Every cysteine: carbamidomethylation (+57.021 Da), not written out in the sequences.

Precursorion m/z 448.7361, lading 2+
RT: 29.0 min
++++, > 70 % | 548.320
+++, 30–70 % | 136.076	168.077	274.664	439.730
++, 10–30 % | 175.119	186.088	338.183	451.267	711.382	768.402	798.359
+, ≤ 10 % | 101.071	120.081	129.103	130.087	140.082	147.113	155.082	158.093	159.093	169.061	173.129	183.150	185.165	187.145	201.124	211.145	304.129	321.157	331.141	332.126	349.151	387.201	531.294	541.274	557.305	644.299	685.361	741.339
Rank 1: QGYPLYR, almost certain, 98%
Molecular formula: C42H61N11O11; Precursor error: +2.7 ppm; Share of listed intensity explained: 83%; Neutral mass: 895.458 Da; Residues whose order the peaks leave open: none
Fragment assignments:
* 548.320 = y4
* 136.076 = immonium Y
* 274.664 = y4(2+)
* 168.077 = b2-H2O
* 439.730 = prec-H2O(2+)
* 175.119 = y1
* 451.267 = y3
* 338.183 = y2
* 711.382 = y5
* 768.402 = y6
* 186.088 = b2
* 331.141 = b3-H2O
* 183.150 = internal PL-CO
* 321.157 = a3
* 158.093 = a2
* 531.294 = y4-NH3
* 332.126 = b3-NH3
* 101.071 = a1
* 211.145 = internal PL
* 349.151 = b3
* 169.061 = b2-NH3
* 541.274 = b5-H2O

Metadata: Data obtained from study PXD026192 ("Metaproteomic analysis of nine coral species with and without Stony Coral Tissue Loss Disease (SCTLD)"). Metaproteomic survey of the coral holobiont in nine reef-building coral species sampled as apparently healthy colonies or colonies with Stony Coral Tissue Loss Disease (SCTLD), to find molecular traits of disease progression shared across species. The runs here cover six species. The sample: organism: Pseudodiploria clivosa; material: coral nubbin (tissue with skeleton). Digestion was done with trypsin. Tandem mass spectra were obtained on Orbitrap Fusion Lumos.